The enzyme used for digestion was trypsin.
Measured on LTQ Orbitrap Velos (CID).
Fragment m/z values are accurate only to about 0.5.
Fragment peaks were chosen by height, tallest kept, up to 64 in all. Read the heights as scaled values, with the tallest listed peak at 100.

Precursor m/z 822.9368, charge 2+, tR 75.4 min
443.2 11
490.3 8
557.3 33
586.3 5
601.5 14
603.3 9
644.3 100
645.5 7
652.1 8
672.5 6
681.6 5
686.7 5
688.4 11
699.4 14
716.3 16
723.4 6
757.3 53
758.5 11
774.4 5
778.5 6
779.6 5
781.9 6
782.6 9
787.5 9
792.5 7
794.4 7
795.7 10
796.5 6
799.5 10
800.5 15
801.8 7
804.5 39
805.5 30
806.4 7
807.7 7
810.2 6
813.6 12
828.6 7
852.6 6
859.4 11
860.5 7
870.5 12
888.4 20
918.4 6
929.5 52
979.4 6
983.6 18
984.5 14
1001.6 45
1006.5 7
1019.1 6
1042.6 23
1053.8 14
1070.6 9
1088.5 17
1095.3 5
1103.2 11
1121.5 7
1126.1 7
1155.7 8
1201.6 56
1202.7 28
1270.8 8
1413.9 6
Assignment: M(ox)NLDLLTAISPIDGR, 99%
Modifications: oxidation on M1
Theoretical neutral mass: 1643.8553 Da
Mass error: +2.3 ppm
Fragment annotation: y5 at 557.3 | y6 at 644.3 | y7 at 757.3 | y8 at 828.6 | y9 at 929.5 | y10 at 1042.6 | y11 at 1155.7 | y12 at 1270.8 | b4 at 490.3 | b5 at 603.3 | b6 at 716.3 | b8 at 888.4 | b9 at 1001.6 | b10 at 1088.5 | y4-NH3 at 443.2 | b5-NH3 at 586.3 | b6-NH3 at 699.4 | b7-H2O at 799.5 | b8-H2O at 870.5 | b9-H2O at 983.6 | b10-H2O at 1070.6 | a6 at 688.4 | y6+i at 645.5 | y7+i at 758.5